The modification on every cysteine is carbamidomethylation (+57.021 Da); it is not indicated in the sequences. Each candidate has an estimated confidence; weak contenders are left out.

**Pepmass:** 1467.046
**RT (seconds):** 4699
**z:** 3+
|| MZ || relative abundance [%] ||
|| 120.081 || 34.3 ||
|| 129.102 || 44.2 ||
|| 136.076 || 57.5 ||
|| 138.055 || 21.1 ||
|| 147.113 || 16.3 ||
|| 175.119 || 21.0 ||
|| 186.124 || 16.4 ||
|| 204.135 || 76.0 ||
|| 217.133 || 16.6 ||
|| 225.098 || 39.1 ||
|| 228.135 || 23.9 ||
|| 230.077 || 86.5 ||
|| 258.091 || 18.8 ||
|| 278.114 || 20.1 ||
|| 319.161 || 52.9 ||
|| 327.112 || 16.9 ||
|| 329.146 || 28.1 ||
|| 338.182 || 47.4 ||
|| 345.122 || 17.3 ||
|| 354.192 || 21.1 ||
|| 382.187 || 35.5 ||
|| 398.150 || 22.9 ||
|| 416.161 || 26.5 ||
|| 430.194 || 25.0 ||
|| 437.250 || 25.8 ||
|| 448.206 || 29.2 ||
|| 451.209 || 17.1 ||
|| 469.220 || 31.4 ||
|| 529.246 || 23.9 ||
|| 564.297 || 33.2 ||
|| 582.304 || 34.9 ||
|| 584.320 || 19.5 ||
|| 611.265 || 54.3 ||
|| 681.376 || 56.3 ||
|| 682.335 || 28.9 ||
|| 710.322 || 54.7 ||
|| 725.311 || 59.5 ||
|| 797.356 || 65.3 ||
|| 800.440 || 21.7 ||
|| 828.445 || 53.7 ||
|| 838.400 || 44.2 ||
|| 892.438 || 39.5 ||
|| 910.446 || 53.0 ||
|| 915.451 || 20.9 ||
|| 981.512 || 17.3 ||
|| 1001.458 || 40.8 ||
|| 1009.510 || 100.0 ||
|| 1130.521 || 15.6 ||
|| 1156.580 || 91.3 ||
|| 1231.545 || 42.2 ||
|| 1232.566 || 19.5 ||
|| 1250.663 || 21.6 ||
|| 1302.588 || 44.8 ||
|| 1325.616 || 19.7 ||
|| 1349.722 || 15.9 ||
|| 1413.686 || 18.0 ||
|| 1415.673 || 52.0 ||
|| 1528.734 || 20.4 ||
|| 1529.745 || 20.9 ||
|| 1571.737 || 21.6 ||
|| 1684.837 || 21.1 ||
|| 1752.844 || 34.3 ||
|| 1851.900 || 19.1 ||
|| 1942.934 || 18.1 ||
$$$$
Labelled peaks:
y1 +K: 147.113
y2 +G: 204.135
y3 +D: 319.161
y4 +E: 448.206
y5 +Y: 611.265
y6 +N: 725.311
y7 +L: 838.400
y8 +Y: 1001.458
y10 +TE: 1231.545
y11 +A: 1302.588
y12 +I: 1415.673
y13 +L: 1528.734
y15 +SH: 1752.844
y16 +V: 1851.900
b2 +DN: 230.077
b3 +V: 329.146
b6 +PFH: 710.322
b7 +S: 797.356
b8 +L: 910.446
b9 +V: 1009.510
b10 +F: 1156.580
b12 +PC: 1413.686
b14 +SA: 1571.737
b15 +L: 1684.837
y1-18: 129.102
y2-18: 186.124
y4-18: 430.194
b8-18: 892.438
a6: 682.335
a9: 981.512
int HS: 225.098
int LN: 228.135
int PC: 258.091
int NY: 278.114
int PCS-18: 327.112
int HSL: 338.182
int PCS: 345.122
int PFH: 382.187
int PCSA: 416.161
int HSLV: 437.250
int PFHS: 469.220
int PCSAL: 529.246
int PFHSL: 582.304
int PFHSLV: 681.376
F immonium: 120.081
Y immonium: 136.076
y13 13C: 1529.745
Proposed peptides:
* DNVPFHSLVFPCSALGAEDNYTLVSHLIATEYLNYEDGK | 0.90
Modified residues: only the fixed ones
Formula: C198H292N48O64S
Calculated mass: 4398.0791 Da
Matched intensity: 83%
Backbone bonds with an ion: 24 of 38
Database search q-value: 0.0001
Measured neutral mass: 4398.116 Da
Order not fixed by the main ion series: D1-N2, P4-H6, P11-C12, S13-A14, G16-L23, S25-H26, T30-E31

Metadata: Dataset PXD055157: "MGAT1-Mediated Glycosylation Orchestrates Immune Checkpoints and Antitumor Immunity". The sample was taken from Homo sapiens. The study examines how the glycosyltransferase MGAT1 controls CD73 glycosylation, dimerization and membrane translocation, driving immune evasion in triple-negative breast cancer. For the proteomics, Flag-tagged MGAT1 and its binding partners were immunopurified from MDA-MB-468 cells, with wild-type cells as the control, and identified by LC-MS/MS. Recorded for this sample: strain: MDA-MB-468; material: cell lysate; extract: anti-Flag immunopurification, on-bead digest. The peptides come from proteins digested with trypsin. For these measurements the instrument was Q Exactive Plus and fragmentation was done by HCD.